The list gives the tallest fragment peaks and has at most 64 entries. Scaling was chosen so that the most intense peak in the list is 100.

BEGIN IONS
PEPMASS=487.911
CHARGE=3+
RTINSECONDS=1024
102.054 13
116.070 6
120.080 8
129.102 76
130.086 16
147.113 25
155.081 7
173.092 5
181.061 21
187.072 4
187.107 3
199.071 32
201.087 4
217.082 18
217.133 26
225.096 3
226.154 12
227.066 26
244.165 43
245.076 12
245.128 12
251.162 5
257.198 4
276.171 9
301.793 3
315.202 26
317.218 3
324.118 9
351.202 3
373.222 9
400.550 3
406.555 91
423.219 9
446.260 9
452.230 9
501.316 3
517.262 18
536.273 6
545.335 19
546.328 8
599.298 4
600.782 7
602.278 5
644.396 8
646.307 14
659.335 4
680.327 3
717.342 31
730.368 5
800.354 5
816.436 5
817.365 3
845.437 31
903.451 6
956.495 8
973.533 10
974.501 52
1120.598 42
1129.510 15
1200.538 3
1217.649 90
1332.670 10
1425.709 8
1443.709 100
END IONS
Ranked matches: {"EDPFKKAESDAPK": 0.99}
Mods: none | Elemental formula: C64H100N16O23 | Theoretical neutral mass: 1460.7147 Da | Matched intensity: 68% | Bond coverage: 11 of 12 | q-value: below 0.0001 | Source protein: Large ribosomal subunit protein uL18 C-terminal eukaryotes domain-containing protein (SMACR_05557, A0A8S8ZYM3) | Taxon: Sordaria macrospora | Measured neutral mass: 1460.711 Da | Residues the ladder does not order: S9-D10
Assignments: 102.054 = a1, 120.080 = imm(F), 129.102 = y1-18, 130.086 = y1-17, 147.113 = y1, 173.092 = internal AE-28, 187.072 = internal DA, 201.087 = internal AE, 217.082 = a2, 217.133 = internal PF-28, 226.154 = y2-18, 227.066 = b2-18, 244.165 = y2, 245.076 = b2, 245.128 = internal PF, 257.198 = internal KK, 276.171 = internal FK, 315.202 = y3, 324.118 = b3-18, 373.222 = internal PFK, 406.555 = y11(3+), 423.219 = y8(2+), 501.316 = internal PFKK, 517.262 = y5, 600.782 = b11-18(2+), 646.307 = y6, 717.342 = y7, 816.436 = b7, 845.437 = y8, 956.495 = y9-17, 973.533 = y9, 1120.598 = y10, 1129.510 = b10-18, 1200.538 = b11-18, 1217.649 = y11, 1332.670 = y12
Probable second peptide in the scan: TKGEAGTGDVVEAVK (3+, m/z 487.59): 317.218 = y3, 446.260 = y4, 644.396 = y6, 817.365 = b9

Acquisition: Species sampled: Sordaria macrospora. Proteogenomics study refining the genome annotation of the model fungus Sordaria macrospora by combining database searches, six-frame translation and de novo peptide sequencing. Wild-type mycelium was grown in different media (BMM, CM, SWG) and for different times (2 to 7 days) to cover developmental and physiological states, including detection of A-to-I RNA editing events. Enzyme used for proteolysis: trypsin.